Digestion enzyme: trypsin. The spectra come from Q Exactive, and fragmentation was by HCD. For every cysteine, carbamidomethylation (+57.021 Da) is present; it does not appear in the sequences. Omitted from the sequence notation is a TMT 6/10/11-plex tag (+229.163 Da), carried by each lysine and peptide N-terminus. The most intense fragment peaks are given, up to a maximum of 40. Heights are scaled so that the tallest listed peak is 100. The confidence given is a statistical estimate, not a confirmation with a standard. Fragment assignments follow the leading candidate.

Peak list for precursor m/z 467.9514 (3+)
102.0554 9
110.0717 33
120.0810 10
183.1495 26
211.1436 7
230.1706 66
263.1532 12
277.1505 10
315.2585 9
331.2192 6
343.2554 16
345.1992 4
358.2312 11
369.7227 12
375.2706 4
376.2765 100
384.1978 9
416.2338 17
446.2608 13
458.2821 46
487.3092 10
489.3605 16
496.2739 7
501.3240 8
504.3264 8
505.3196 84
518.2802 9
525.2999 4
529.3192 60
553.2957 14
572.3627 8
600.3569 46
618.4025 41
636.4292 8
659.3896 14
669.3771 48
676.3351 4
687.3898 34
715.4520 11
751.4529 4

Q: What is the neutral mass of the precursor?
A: A neutral mass of 1400.832 Da follows from (m/z − 1.00728) × 3.

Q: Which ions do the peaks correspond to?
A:
y1 +K 376.2765
y2 +E 505.3196
y3 +L 618.4025
y4 +P 715.4520
y4++ 358.2312
b1 +I 343.2554
b2 +D 458.2821
b3 +A 529.3192
b4 +A 600.3569
b5 +S 687.3898
y2-H2O 487.3092
b5-H2O 669.3771
a1 315.2585
a3 501.3240
a4 572.3627
a5 659.3896
internal PL-CO 183.1495
internal PL 211.1436
imm. E 102.0554
tag ion 230.1706

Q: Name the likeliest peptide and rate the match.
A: IDAASPLEK [very strong]

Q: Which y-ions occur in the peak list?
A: y1, y2, y3 and y4.

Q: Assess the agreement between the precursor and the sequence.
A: theoretical_mz=467.9500; error=+3.1 ppm.